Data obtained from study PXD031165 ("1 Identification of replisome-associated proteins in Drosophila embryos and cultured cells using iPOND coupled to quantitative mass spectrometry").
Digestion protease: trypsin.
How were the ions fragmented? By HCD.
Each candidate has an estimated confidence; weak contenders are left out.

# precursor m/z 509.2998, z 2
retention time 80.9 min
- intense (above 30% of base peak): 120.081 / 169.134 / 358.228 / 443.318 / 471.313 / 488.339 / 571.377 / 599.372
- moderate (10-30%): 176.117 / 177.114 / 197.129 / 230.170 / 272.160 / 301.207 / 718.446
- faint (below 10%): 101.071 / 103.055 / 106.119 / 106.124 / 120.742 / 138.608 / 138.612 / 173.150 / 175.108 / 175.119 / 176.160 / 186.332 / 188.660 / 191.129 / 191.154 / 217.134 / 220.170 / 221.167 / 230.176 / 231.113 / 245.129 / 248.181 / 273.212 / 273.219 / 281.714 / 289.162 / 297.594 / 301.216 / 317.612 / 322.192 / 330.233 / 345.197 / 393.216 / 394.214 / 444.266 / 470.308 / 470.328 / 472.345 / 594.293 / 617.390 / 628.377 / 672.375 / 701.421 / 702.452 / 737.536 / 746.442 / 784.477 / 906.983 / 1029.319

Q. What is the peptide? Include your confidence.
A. [TMT6plex]-AGLQFPVG
P(correct): 95%
Competing matches: none

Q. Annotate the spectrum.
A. 101.071 Q immonium; 120.081 F immonium; 169.134 int. PV-CO; 175.108 y(2); 197.129 int. PV; 217.134 int. FP-CO; 230.170 tag ion; 245.129 int. FP; 272.160 y(3); 273.212 a(1); 301.207 b(1); 330.233 a(2); 358.228 b(2); 443.318 a(3); 471.313 b(3); 571.377 a(4); 599.372 b(4); 718.446 a(5); 746.442 b(5)

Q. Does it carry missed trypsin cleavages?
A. Count: 0.